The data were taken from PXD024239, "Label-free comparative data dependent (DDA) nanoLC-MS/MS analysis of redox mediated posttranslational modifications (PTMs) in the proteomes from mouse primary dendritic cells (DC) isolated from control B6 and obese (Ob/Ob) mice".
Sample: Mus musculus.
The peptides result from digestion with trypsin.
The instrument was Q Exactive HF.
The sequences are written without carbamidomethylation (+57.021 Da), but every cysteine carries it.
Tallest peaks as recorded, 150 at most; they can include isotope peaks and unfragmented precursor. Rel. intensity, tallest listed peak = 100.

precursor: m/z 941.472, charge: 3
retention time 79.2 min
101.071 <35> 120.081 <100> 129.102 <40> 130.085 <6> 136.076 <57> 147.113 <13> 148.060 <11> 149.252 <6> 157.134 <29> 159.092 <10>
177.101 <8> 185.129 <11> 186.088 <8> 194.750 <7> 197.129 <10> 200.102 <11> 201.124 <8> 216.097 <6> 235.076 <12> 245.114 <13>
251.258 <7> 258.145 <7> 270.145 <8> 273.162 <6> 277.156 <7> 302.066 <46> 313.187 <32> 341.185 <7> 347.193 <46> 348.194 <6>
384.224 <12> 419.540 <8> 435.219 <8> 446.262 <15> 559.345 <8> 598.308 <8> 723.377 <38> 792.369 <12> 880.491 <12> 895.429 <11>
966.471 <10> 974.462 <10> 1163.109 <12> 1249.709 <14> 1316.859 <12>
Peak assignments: 147.113 [y1+], 347.193 [y3+], 446.262 [y4+], 559.345 [y5+], 185.129 [b2+], 313.187 [b3+], 384.224 [b4+], 974.462 [b10+], 129.102 [y1-H2O+], 130.085 [y1-NH3+], 258.145 [y2-H2O+], 157.134 [a2+], 186.088 [internal GQ], 200.102 [internal QA], 201.124 [internal IS], 235.076 [internal SM[Oxidation]], 277.156 [internal YL], 348.194 [internal AYL], 101.071 [immonium Q], 120.081 [immonium F], 136.076 [immonium Y]
Best match: ALQAGADISM[Oxidation]IGQFGVGFYSAYLVAEK
Est. probability: 90%
Next best: -
Matched intensity: 62%; Cleavages seen: 8 of 26; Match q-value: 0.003; Neutral mass: 2821.394 Da; Peptide ends: one end was not made by the enzyme; Residues whose order the peaks leave open: A1-L2, G5-M10, I11-Y22, A25-E26